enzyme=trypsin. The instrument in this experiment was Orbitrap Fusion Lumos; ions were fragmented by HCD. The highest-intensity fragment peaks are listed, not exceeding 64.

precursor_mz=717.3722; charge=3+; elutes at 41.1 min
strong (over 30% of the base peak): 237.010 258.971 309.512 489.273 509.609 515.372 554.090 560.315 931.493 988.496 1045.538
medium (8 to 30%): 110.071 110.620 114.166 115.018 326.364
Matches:
1. TKHYDYIAIGGGSGGIASINR	90%
Mods: none | Theoretical neutral mass: 2149.0916 Da | Share of listed intensity explained: 52% | Bonds covered: 5 of 20 | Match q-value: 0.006 | Observed mass: 2149.095 Da
Fragment ions:
m/z 1045.538: y12
m/z 931.493: y10
m/z 560.315: y5
m/z 988.496: b20²⁺
m/z 489.273: y4
m/z 110.071: H immonium